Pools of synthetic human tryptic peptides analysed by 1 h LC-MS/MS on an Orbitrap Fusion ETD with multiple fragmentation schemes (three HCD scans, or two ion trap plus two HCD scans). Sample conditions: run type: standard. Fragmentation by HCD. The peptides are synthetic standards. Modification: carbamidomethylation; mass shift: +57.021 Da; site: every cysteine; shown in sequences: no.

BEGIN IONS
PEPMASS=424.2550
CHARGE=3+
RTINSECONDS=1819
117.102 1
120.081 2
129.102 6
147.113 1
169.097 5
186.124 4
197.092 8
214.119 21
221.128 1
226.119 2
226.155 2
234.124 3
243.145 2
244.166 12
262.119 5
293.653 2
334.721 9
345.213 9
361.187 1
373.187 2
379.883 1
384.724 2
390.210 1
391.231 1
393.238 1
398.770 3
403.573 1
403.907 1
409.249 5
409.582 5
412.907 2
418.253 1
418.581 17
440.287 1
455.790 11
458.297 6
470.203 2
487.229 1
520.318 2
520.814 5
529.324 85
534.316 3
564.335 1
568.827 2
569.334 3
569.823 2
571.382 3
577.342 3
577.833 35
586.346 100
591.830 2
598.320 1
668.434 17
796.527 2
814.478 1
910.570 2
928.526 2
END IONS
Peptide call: VNFNKPLITPK
Confidence: 99%
Modified residues: none | Monoisotopic mass: 1269.7445 Da | Matched intensity: 89% | Observed mass: 1269.743 Da | Residues the ladder does not order: none
Labelled peaks:
| m/z | ion |
|---|---|
| 147.11 | y1 |
| 244.17 | y2 |
| 345.21 | y3 |
| 458.30 | y4 |
| 571.38 | y5 |
| 668.43 | y6 |
| 334.72 | y6^2 |
| 796.53 | y7 |
| 398.77 | y7^2 |
| 910.57 | y8 |
| 455.79 | y8^2 |
| 529.32 | y9^2 |
| 586.35 | y10^2 |
| 391.23 | y10^3 |
| 214.12 | b2 |
| 361.19 | b3 |
| 129.10 | y1-H2O |
| 226.16 | y2-H2O |
| 440.29 | y4-H2O |
| 520.32 | y9-H2O^2 |
| 520.81 | y9-NH3^2 |
| 577.34 | y10-H2O^2 |
| 577.83 | y10-NH3^2 |
| 197.09 | b2-NH3 |
| 293.65 | b5-NH3^2 |
| 186.12 | a2 |
| 418.25 | parent-H2O^3 |
| 418.58 | parent-NH3^3 |
| 234.12 | internal NF-CO |
| 243.15 | internal NK |
| 262.12 | internal NF |
| 390.21 | internal FNK |
| 120.08 | imm F |